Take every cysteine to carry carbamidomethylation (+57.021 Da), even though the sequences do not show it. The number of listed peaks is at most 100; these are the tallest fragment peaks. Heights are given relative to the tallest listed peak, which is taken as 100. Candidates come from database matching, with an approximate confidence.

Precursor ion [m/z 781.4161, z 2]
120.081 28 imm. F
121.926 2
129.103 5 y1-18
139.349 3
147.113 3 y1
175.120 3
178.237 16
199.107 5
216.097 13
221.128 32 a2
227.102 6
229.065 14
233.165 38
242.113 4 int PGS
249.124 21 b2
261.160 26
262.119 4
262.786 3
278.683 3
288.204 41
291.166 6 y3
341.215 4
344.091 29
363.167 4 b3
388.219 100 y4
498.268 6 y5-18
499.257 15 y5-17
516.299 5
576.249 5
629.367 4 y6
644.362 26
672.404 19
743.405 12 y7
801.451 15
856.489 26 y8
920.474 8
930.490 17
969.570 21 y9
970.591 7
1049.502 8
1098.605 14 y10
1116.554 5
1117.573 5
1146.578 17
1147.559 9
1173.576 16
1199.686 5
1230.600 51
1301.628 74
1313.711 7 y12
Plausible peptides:
- TFNTELLNLQPGSK [99%]
Elemental formula: C69H112N18O23 | Calculated monoisotopic mass: 1560.8148 Da | Error: +1.8 ppm | Explained intensity: 38% | Source protein: Tyrosine-protein kinase Wsck (LOC113504775, A0A7E5WQI2) | Location: 170-183 | Taxon: Trichoplusia ni | Precursor neutral mass: 1560.818 Da | Residues whose order the peaks leave open: T1-F2, L9-Q10, G12-S13

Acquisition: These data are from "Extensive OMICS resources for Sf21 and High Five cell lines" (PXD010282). The study's record names Spodoptera frugiperda and Trichoplusia ni. Experimental condition: strain: High Five; material: cells; extract: tryptic peptides, high pH reversed-phase prefractionated; method: MaxQuant Andromeda peak list, HCD FTMS. Protein digestion was performed with trypsin. Multiply charged fragments may be listed at their singly charged m/z, since the data were charge-deconvoluted.